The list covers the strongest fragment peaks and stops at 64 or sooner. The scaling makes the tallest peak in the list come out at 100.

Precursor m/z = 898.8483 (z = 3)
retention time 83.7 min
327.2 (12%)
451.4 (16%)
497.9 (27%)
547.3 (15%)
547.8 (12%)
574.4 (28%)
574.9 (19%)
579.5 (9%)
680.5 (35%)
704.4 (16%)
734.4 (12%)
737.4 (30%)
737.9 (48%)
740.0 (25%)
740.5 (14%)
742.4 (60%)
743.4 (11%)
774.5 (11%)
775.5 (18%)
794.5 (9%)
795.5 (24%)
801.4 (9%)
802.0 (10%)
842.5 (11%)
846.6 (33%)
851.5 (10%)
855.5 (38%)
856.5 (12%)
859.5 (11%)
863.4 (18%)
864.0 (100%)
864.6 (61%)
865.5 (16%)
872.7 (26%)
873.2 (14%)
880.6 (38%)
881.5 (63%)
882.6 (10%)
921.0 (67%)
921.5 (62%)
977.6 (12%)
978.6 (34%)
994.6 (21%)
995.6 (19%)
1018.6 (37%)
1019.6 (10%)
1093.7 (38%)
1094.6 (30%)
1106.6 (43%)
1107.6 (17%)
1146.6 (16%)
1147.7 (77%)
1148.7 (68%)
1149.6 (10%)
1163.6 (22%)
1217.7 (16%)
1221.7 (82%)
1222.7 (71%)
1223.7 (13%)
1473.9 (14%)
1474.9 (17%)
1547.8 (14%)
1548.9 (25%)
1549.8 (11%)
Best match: (tmtpro)-SVGADFIVQPTQPGISITQK(tmtpro) (99%)
PTMs: a TMTpro tag on the N-terminus and a TMTpro tag on K20
Molecular formula: C109[13C]14H202N26[15N]4O36
Calculated mass: 2693.5249 Da
Intensity explained: 41%
Bonds covered: 10 of 19
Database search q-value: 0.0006
From protein: Putative ABC transporter integral membrane protein (KY5_3311c, A0A291Q9F4)
Protein positions: 531-550
Species: Streptomyces formicae
Order taken from the database: S1-D5, P10-Q12, P13-I15, S16-I17
Fragment ions: b9 (1221.7) | y8 (1147.7) | b9+i (1222.7) | y8+i (1148.7) | b6 (881.5) | y5 (880.6) | b8 (1093.7) | y3 (680.5) | y11^2 (737.4) | b8+i (1094.6) | y8^2 (574.4) | b7 (994.6) | b6-H2O or y5-NH3 (863.4) | y4-H2O (775.5) | y1 (451.4) | b8^2 (547.3) | y11 (1473.9) | b12 (1547.8) | b5 (734.4) | b12^2 (774.5) | b6+i (882.6) | y12^2 (802.0) | y2 (579.5)

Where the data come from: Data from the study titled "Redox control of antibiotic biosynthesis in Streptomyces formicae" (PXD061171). Sample: Streptomyces formicae. enzyme=trypsin. Note that the data were acquired on Orbitrap Eclipse with CID fragmentation. MS2 resolution: low (0.5 m/z tolerance).